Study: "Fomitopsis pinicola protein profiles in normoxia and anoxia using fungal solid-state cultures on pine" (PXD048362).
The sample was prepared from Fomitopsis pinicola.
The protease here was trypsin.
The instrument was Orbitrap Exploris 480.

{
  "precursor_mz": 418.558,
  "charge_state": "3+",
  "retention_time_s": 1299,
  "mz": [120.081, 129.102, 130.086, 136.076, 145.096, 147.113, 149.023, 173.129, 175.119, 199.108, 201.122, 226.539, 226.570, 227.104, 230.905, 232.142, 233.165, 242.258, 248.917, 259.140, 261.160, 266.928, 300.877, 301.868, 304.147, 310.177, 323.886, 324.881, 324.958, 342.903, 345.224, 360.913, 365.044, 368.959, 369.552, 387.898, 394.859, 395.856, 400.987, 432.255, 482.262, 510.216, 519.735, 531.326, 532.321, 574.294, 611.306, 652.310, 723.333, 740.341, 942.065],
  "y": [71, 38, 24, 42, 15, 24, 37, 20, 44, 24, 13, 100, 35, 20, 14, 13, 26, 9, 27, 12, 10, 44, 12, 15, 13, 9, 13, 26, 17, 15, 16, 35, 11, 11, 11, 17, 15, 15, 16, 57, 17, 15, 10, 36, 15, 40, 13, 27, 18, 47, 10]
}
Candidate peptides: {"SLHENAAVSIGR": 0.99}
Calculated monoisotopic mass: 1252.6524 Da
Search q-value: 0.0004
Neutral mass: 1252.652 Da
Stretches of unproven order: S1-L2, H3-A6
Annotation: y4 (432.255), y1 (175.119), y5 (531.326), b6 (652.310), a2 (173.129), b7 (723.333), y3 (345.224), b2 (201.122), y2 (232.142)